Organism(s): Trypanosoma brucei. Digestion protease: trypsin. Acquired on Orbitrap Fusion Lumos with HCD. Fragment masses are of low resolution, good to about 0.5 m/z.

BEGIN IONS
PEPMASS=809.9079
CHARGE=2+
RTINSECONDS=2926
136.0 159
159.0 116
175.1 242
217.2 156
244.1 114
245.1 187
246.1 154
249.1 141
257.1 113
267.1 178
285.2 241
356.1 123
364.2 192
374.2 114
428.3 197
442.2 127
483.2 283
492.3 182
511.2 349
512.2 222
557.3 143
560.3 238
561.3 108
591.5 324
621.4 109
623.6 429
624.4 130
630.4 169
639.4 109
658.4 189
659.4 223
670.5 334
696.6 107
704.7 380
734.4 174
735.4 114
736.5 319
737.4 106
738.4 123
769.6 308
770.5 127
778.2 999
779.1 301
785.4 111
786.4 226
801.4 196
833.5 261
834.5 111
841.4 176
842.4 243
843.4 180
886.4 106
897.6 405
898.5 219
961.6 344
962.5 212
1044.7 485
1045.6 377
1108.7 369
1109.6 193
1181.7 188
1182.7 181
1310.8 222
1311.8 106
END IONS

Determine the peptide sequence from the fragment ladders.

For precursor m/z 809.9079 and charge 2+: neutral mass 1617.801 Da.

The y ions, taken from the C-terminus, build up from water plus a proton (19.018):
y1 175.1: +156.1 = R
y 492.3: +317.2 = perhaps M + W (order unknown)
y 621.4: +129.1 = E
y 734.4: +113.0 = L/I
y 833.5: +99.1 = V
y 961.6: +128.1 = K/Q
y 1108.7: +147.1 = F
The whole peptide (MH+) lies 510.1 above the last y ion, matching a gap (residues unknown)

From the N-terminus, the b series, with one proton (1.007) as its origin:
b2 245.1: +244.1 = perhaps D + E, or F + P, or L/I + M, or M(+15.99) + P (order unknown)
b3 374.2: +129.1 = E
b4 511.2: +137.0 = H
b5 658.4: +147.2 = F
b6 786.4: +128.0 = K/Q

That gives [244.1]EHF(K/Q)VLE[317.2]R; these steps do not settle the rest. L is written for L/I.

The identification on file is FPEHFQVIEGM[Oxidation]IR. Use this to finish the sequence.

244.1 = FP (calculated 244.121)
317.2 = GM[Oxidation]I (calculated 317.141)
Peptide mass: 1617.797 Da (calculated).

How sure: high
Ions assigned: 175.1: y1, 217.2: a2, 245.1: b2, 356.1: b3-H2O, 374.2: b3, 483.2: a4, 492.3: y4, 511.2: b4, 621.4: y5, 623.6: y10 2+, 630.4: a5, 658.4: b5, 734.4: y6, 736.5: y12 2+, 786.4: b6, 833.5: y7, 834.5: y7 iso1, 961.6: y8, 962.5: y8 iso1, 1108.7: y9